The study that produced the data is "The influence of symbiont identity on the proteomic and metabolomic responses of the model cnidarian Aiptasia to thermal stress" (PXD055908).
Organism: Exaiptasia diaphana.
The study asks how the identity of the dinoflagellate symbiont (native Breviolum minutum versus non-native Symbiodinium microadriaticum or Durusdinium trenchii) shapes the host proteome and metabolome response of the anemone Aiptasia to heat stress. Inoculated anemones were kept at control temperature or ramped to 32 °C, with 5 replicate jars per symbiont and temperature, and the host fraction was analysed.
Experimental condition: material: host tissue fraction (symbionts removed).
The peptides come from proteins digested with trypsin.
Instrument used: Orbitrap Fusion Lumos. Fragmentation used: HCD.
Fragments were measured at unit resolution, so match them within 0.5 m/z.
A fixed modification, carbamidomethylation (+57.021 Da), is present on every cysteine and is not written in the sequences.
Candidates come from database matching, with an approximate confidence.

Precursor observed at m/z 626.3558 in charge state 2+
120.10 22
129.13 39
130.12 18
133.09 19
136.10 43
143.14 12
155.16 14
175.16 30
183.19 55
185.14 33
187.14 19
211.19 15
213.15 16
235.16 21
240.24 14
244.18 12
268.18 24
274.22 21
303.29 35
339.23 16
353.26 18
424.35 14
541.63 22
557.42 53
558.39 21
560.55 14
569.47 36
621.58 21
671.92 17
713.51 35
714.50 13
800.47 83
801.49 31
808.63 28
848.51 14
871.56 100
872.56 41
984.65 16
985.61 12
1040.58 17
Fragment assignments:
  175.16 y1
  274.22 y2
  557.42 y5
  713.51 y7
  800.47 y8
  871.56 y9
  984.65 y10
  541.63 y11^2
  268.18 b3
  143.14 a2
  240.24 a3
  353.26 a4
  424.35 a5
  558.39 y5+i
  714.50 y7+i
  801.49 y8+i
  872.56 y9+i
  985.61 y10+i
Peptide call: LGPIASGVPGEVR
Certainty: confident, 99%
Chemical formula: C55H94N16O17
Share of listed intensity explained: 52%
Organism: Exaiptasia diaphana
Neutral mass: 1250.697 Da
Order not shown by the fragments: L1-G2, G7-V8, P9-E11